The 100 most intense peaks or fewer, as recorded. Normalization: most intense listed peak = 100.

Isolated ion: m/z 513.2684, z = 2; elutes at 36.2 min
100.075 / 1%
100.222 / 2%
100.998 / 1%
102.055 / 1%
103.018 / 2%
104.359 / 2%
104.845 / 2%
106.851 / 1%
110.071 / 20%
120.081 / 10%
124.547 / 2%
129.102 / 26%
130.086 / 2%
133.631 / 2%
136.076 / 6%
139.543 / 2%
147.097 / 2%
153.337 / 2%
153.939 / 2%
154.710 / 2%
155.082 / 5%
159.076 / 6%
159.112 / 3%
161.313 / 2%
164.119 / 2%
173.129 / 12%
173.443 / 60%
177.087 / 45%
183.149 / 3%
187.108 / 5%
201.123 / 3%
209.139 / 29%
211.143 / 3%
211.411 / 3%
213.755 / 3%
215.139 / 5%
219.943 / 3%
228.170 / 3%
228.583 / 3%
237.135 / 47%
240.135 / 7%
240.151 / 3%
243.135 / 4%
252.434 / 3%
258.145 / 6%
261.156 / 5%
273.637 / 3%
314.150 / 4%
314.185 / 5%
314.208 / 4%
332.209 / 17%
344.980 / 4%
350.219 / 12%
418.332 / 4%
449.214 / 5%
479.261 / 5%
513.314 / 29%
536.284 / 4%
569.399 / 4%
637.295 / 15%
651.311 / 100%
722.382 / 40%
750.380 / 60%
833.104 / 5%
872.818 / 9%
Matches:
  HVIEGDVVSA (0.99)
Formula: C44H72N12O16; Calculated mass: 1024.5189 Da; Bonds covered: 7 of 9; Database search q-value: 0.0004; Source protein: LIM and senescent cell antigen-like-containing domain protein 2 (LIMS2, Q7Z4I7); Protein's organism: Homo sapiens; Residues the ladder does not order: H1-V2, S9-A10
Assigned peaks: 177.087 is y2; 237.135 is b2; 350.219 is b3; 479.261 is b4; 536.284 is b5; 651.311 is b6; 750.380 is b7; 159.076 is y2-H2O; 258.145 is y3-H2O; 332.209 is b3-H2O; 209.139 is a2; 722.382 is a7; 159.112 is VS-CO internal; 187.108 is VS internal; 215.139 is IE-CO internal; 243.135 is IE internal; 102.055 is imm. E; 110.071 is imm. H

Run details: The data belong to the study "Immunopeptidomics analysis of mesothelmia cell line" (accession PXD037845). The sample under study is from Homo sapiens. Protease treatment was omitted before the peptides were measured. Measurements were performed with Orbitrap Fusion as the instrument.